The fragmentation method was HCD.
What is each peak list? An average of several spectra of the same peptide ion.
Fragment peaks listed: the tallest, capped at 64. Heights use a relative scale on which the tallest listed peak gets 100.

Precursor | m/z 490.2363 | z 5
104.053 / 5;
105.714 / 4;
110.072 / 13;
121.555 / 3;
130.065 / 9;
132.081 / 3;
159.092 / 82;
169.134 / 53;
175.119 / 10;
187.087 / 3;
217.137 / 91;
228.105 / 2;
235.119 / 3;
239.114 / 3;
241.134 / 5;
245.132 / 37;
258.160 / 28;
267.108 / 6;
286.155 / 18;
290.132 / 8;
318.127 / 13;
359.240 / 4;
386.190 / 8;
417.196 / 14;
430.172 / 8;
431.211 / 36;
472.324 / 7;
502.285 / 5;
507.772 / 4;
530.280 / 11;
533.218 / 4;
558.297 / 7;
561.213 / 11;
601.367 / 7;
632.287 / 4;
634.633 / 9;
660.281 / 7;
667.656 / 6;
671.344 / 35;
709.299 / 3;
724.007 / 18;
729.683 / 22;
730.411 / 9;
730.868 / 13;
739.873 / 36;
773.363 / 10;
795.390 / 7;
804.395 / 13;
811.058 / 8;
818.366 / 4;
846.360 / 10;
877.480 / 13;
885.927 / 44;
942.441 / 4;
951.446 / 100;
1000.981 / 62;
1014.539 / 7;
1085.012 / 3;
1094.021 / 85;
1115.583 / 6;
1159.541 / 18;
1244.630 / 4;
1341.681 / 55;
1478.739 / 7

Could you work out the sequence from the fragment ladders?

Taking the precursor at m/z 490.2363 with its charge of 5+, we get a neutral mass of 2446.145 Da.

y series | from C-terminus | start H2O + H+ (19.018):
y1 175.119: +156.101 = R
y3 359.240: +184.121 = a mass that would fit A + L/I
y4 472.324: +113.084 = L/I
y5 601.367: +129.043 = E
y6 730.411: +129.044 = E
y7 877.480: +147.069 = F
y8 1014.539: +137.059 = H
y9 1115.583: +101.044 = T
y10 1244.630: +129.047 = E
y11 1341.681: +97.051 = P
y12 1478.739: +137.058 = H
The gap from the last y ion to the whole peptide (MH+) is 968.41, which corresponds to an unassigned stretch

Start at 1.007 (a proton) and follow the b series from the N-terminus:
b2 245.132: +244.125 = a mass that would fit F + P, or L/I + M
b3 431.211: +186.079 = W
b4 530.280: +99.069 = V

From b 530.280, y 1478.739 and the neutral mass: 439.14 = an unassigned stretch

Putting the steps together: <244.125>WV<439.14>HPETHFEEL<184.121>R. This is not a full sequence. Each L may be isoleucine.

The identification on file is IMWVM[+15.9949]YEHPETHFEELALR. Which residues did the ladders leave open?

- IM: calculated 244.125, observed 244.125
- M[+15.9949]YE: calculated 439.141, observed 439.14
- AL: calculated 184.121, observed 184.121
Total: 2446.145 Da calculated, 2446.145 Da from the precursor.

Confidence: good
Next best: IMW[+15.9949]VMYEHPETHFEELALR [speculative]
Fragment assignments for the first candidate:
- 217.137: a2
- 159.092: immonium W
- 1341.681: y11
- 885.927: y14^2
- 245.132: b2
- 431.211: b3
- 739.873: y12^2
- 671.344: y11^2
- 258.160: int(WV-CO)
- 286.155: int(WV)
- 417.196: int(MWV)
- 318.127: int(MW)
- 877.480: y7
- 110.072: immonium H
- 730.868: y12-H2O^2
- 804.395: y13^2
- 530.280: b4
- 175.119: y1
- 730.411: y6
- 290.132: int(MW-CO)
- 430.172: int(YEH)
- 1014.539: y8
- 558.297: y9^2
- 795.390: y13-H2O^2
- 1478.739: y12
- 601.367: y5
- 472.324: y4
- 267.108: int(EH)
- 1115.583: y9
- 502.285: a4
- 104.053: immonium M
- 1244.630: y10
- 507.772: y8^2
- 359.240: y3
- 235.119: int(HP)
- 239.114: int(TH)